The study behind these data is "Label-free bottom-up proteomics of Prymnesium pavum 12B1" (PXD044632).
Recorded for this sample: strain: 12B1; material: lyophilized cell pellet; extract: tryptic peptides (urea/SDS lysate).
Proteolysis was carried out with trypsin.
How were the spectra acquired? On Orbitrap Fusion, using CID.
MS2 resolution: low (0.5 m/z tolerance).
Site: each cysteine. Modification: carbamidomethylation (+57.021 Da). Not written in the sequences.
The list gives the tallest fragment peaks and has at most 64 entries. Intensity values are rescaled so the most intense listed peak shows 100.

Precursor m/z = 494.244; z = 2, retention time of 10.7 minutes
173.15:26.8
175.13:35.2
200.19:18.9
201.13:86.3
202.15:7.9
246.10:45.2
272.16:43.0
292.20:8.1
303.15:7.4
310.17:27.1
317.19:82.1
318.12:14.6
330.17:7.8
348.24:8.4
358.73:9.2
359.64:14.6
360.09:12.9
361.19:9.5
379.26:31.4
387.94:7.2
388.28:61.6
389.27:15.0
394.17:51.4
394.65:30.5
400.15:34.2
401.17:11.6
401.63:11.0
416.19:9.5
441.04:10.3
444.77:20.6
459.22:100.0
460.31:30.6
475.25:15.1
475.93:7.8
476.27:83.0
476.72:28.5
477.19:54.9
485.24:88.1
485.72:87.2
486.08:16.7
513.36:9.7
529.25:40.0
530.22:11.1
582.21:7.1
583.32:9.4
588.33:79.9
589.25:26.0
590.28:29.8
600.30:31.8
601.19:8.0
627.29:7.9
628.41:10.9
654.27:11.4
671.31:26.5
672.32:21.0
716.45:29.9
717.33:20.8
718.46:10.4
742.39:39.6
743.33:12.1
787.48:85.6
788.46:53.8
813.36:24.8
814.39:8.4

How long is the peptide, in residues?
It has 10 residues.

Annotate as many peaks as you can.
175.13 y1+; 246.10 y2+; 317.19 y3+; 388.28 y4+; 459.22 y5+; 588.33 y6+; 716.45 y7+; 358.73 y7++; 787.48 y8+; 394.17 y8++; 201.13 b2+; 272.16 b3+; 400.15 b4+; 529.25 b5+; 600.30 b6+; 671.31 b7+; 742.39 b8+; 813.36 b9+; 582.21 b6-H2O+; 583.32 b6-NH3+; 654.27 b7-NH3+; 173.15 a2+; 485.24 parent-H2O++; 389.27 y4+ M+1; 401.17 b4+ M+1; 460.31 y5+ M+1; 530.22 b5+ M+1; 589.25 y6+ M+1; 601.19 b6+ M+1; 743.33 b8+ M+1; 788.46 y8+ M+1; 814.39 b9+ M+1

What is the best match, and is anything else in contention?
AEAQEAAAAR
Conf.: very high
Could also be: n/a

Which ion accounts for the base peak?
Peak at m/z 459.22, assigned y5+: the last 5 residues (AAAAR), charge 1+.

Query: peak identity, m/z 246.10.
Identity of m/z 246.10: y2+ - the last 2 residues (AR), charge 1+.